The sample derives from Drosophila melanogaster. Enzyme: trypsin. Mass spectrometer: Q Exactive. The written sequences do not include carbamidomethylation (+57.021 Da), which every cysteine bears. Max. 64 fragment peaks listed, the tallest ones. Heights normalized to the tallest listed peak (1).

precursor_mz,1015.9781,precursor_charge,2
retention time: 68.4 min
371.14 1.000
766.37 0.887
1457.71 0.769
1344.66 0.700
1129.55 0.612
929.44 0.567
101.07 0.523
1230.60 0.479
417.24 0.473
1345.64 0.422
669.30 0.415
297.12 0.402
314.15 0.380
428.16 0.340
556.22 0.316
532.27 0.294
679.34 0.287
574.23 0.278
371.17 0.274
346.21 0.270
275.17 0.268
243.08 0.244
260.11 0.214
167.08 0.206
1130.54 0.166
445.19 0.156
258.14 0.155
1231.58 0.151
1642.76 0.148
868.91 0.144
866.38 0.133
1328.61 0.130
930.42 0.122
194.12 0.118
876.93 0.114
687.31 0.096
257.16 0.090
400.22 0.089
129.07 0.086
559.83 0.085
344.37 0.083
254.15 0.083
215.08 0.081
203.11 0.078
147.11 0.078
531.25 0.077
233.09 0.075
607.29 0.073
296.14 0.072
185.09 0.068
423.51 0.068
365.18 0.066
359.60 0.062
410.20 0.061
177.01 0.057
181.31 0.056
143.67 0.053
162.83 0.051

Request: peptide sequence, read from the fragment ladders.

The precursor m/z of 1015.9781 at charge 2+ translates to a neutral mass of 2029.942 Da.

The y ions, taken from the C-terminus, build up from water plus a proton (19.018):
y1 147.11: +128.09 = K
y2 275.17: +128.06 = Q
y3 346.21: +71.04 = A
y4 417.24: +71.03 = A
y5 532.27: +115.03 = D
y6 679.34: +147.07 = F
y7 766.37: +87.03 = S
y8 929.44: +163.07 = Y
y10 1129.55: +200.11 = a gap (could be L/I + S, or T + V, in either order)
y11 1230.60: +101.05 = T
y12 1344.66: +114.06 = N
From the last y ion up to MH+: 686.29 = a gap, left open

The b ladder begins at 1.007 (a proton) and is read from the N-terminus:
b(n) 574.23: +573.22 = a gap, left open
b(n) 687.31: +113.08 = L/I

Partial sequence: [gap 573.22]LNT[gap 200.11]YSFDAAQK. L = Leu or Ile.

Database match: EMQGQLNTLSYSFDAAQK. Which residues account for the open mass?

573.22: EMQGQ, 573.222 by calculation
200.11: LS, 200.116 by calculation
The whole peptide comes to 2029.942 Da, against 2029.942 measured.

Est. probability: 0.99
Peak assignments:
m/z 371.14: b3-H2O
m/z 766.37: y7
m/z 1457.71: y13
m/z 1344.66: y12
m/z 1129.55: y10
m/z 929.44: y8
m/z 101.07: imm Q
m/z 1230.60: y11
m/z 417.24: y4
m/z 669.30: b6-H2O
m/z 314.15: int(QGQ)
m/z 428.16: b4-H2O
m/z 556.22: b5-H2O
m/z 532.27: y5
m/z 679.34: y6
m/z 574.23: b5
m/z 346.21: y3
m/z 275.17: y2
m/z 243.08: b2-H2O
m/z 260.11: int(MQ)
m/z 445.19: int(MQGQ)
m/z 258.14: y2-NH3
m/z 876.93: y16-H2O 2+
m/z 687.31: b6
m/z 257.16: y2-H2O
m/z 400.22: y4-NH3
m/z 147.11: y1
m/z 233.09: a2
m/z 607.29: y11-NH3 2+